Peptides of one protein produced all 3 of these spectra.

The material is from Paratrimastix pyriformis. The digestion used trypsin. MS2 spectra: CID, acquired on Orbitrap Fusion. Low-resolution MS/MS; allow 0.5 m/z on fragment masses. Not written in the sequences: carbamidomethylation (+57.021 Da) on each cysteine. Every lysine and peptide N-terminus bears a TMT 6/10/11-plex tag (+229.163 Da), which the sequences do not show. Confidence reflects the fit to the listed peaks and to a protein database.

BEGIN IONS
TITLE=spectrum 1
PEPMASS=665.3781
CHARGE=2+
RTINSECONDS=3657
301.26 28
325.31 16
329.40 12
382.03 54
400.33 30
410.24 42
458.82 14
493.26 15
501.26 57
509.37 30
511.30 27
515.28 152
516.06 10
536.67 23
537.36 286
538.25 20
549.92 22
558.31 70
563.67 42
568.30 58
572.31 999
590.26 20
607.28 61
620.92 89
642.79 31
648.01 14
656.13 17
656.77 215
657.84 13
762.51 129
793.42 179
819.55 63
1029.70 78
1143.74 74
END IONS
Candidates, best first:
#1 VAHPQGPINPA - 99%
Ion assignments: 572.31 -> b9^2; 537.36 -> b3; 656.77 -> precursor-H2O^2; 793.42 -> y8; 515.28 -> b8^2; 762.51 -> b5; 620.92 -> b10^2; 1029.70 -> b8; 1143.74 -> b9; 819.55 -> b6; 568.30 -> y6; 501.26 -> y10^2; 509.37 -> a3; 400.33 -> b2; 511.30 -> y5; 538.25 -> b3 iso1; 329.40 -> b1

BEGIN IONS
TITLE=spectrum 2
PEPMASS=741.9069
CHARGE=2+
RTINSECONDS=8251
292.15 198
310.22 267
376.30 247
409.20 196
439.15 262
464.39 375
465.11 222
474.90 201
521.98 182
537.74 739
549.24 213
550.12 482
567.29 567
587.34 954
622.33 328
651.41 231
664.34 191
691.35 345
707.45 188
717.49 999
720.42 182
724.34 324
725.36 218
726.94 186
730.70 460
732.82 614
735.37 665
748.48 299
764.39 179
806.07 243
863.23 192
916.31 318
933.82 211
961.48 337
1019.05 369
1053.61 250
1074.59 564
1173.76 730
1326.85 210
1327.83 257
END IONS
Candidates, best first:
#1 QYTIPEIVQY - 99%
Ion assignments: 717.49 -> b4-H2O; 1173.76 -> b8; 735.37 -> b4; 732.82 -> precursor-H2O^2; 1074.59 -> b7; 961.48 -> b6; 622.33 -> b3; 748.48 -> y6; 310.22 -> y2; 651.41 -> y5; 292.15 -> y2-H2O; 409.20 -> y3; 707.45 -> a4

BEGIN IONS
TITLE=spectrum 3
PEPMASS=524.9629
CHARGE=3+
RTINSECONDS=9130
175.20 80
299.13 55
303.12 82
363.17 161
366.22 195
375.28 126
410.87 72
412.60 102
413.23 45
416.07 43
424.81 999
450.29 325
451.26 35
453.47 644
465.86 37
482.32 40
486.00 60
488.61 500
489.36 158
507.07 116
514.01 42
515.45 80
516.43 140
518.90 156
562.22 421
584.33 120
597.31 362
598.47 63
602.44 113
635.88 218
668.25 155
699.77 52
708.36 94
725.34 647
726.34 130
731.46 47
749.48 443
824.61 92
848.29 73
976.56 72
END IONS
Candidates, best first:
#1 SVVSFVGAFFQR - 99%
Ion assignments: 424.81 -> b6^2; 725.34 -> y6; 453.47 -> b7^2; 488.61 -> b8^2; 749.48 -> b5; 562.22 -> b9^2; 597.31 -> y4; 450.29 -> y3; 635.88 -> b10^2; 363.17 -> y6^2; 668.25 -> y5; 726.34 -> y6 iso1; 375.28 -> b5^2; 584.33 -> b4-H2O; 602.44 -> b4; 412.60 -> y7^2; 708.36 -> y6-NH3; 824.61 -> y7; 303.12 -> y2; 515.45 -> b3; 175.20 -> y1; 976.56 -> b8; 598.47 -> y4 iso1; 299.13 -> y4^2; 699.77 -> b11^2; 731.46 -> b5-H2O; 451.26 -> y3 iso1

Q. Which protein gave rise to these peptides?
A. Ribosome production factor 1 (PAPYR_6219, A0ABQ8UI52).

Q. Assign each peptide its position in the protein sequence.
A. QYTIPEIVQY (116-125), VAHPQGPINPA (1138-1148), SVVSFVGAFFQR (1427-1438).

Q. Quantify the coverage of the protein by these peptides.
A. The peptides cover 33 of the 1488 residues, i.e. 2%.